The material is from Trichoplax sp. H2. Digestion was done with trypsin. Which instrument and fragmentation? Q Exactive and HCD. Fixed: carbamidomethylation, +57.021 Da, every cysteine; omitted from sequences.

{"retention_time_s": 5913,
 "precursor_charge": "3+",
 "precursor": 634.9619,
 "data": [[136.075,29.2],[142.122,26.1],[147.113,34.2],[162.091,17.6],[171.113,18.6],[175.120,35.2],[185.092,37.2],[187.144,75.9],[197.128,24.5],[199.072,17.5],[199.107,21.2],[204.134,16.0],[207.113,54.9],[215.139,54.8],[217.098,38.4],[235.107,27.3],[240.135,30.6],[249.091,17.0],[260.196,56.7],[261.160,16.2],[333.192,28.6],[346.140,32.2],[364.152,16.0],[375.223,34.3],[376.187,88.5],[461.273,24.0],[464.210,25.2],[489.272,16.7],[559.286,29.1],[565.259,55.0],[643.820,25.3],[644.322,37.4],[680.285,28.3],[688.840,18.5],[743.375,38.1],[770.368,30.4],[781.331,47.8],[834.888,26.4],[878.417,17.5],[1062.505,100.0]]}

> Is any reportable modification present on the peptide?
None.

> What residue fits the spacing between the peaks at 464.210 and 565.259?
gap=101.049; residue=threonine (T); residue mass=101.048

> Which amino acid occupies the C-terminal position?
That is arginine (R).

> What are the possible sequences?
FSEYGEKPAITDTSSDR
Probability: 0.99
Lower-ranked matches: none found

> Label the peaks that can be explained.
175.120 y1 | 464.210 y4 | 565.259 y5 | 680.285 y6 | 781.331 y7 | 1062.505 y10 | 688.840 y13^2 | 770.368 y14^2 | 834.888 y15^2 | 878.417 y16^2 | 235.107 b2 | 364.152 b3 | 217.098 b2-H2O | 346.140 b3-H2O | 207.113 a2 | 187.144 internal-IT-CO | 197.128 internal-IT-H2O | 215.139 internal-IT | 136.075 Imm-Y

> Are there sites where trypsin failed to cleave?
Zero missed sites.